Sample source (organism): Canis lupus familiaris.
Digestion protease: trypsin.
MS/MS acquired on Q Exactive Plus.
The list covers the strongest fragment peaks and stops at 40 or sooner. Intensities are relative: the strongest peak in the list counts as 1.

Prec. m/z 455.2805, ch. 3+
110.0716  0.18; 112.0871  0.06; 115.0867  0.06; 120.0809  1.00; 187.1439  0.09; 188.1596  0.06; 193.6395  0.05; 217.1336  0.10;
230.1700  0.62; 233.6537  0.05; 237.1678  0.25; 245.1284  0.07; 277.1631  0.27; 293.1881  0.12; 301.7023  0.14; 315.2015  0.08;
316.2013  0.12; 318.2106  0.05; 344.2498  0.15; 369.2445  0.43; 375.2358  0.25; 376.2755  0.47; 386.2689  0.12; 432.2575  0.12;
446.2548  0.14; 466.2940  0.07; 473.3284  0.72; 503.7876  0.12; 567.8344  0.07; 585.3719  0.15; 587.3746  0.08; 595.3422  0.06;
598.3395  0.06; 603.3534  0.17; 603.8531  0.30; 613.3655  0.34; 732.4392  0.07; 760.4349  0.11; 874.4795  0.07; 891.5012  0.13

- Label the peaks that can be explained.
  112.0871 -> immonium R-NH3; 120.0809 -> immonium F; 193.6395 -> b1^2+; 217.1336 -> internal PF-CO; 230.1700 -> cleaved tag; 233.6537 -> b2-NH3^2+; 237.1678 -> y2^2+; 245.1284 -> internal PF; 376.2755 -> y1; 386.2689 -> b1; 446.2548 -> b5^2+; 466.2940 -> b2-NH3; 473.3284 -> y2; 587.3746 -> y3; 613.3655 -> b3-NH3; 760.4349 -> b4-NH3; 874.4795 -> b5-NH3; 891.5012 -> b5

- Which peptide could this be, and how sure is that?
  (+229.16)-RPFFNPK(+229.16) (very strong)

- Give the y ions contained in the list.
  y1, y2 and y3.

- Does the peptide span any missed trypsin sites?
  No site was missed.

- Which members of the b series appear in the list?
  b1 and b5.